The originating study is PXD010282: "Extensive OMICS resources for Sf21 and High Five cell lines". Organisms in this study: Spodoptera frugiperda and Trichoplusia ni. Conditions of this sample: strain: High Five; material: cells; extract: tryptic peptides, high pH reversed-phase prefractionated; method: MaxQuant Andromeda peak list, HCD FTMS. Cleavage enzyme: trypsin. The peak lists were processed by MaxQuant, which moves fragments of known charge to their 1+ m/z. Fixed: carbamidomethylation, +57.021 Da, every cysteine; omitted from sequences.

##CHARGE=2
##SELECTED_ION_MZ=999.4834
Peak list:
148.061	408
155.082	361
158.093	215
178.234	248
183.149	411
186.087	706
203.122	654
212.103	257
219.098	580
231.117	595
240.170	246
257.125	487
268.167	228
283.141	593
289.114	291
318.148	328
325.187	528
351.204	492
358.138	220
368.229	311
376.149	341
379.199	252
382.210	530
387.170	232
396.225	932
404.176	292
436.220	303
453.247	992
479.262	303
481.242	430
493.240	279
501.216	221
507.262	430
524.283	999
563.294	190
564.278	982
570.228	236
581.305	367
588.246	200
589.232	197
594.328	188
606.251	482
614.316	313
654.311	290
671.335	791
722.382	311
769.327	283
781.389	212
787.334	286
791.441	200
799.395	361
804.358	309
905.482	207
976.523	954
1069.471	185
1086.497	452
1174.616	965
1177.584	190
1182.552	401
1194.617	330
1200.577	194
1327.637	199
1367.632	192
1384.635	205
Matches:
* MVSSNSPTPNALQGPINAAE [99%]
PTMs: none
Molecular formula: C83H136N24O31S
Calculated monoisotopic mass: 1996.9524 Da
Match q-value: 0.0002
From protein: Casein kinase II subunit alpha (LOC113496312, A0A7E5VSF8)
Organism: Trichoplusia ni
Neutral mass: 1996.952 Da
Order taken from the database: M1-V2, S4-S6, P7-T8, P9-A11, P15-I16, N17-A18
Assignments: 148.061 y1 +E, 219.098 y2 +A, 404.176 y4 +NA, 614.316 y6 +PI, 671.335 y7 +G, 799.395 y8 +Q, 1194.617 y12, 231.117 b2 +MV, 318.148 b3 +S, 606.251 b6 +SNS, 804.358 b8 +PT, 1086.497 b11 +PNA, 1327.637 b13 +LQ, 1384.635 b14 +G, 654.311 y7-NH3, 781.389 y8-H2O, 1177.584 y12-NH3, 387.170 b4-H2O, 501.216 b5-H2O, 588.246 b6-H2O, 589.232 b6-NH3, 787.334 b8-NH3, 1069.471 b11-NH3, 1182.552 b12-NH3, 1367.632 b14-NH3, 203.122 a2, 257.125 NAA internal, 268.167 GPI internal, 283.141 PNA internal, 289.114 SSN internal, 325.187 PIN internal, 376.149 SSNS internal, 382.210 GPIN internal, 396.225 PNAL internal, 481.242 PTPNA internal, 524.283 PNALQ internal, 581.305 PNALQG internal, 594.328 PTPNAL internal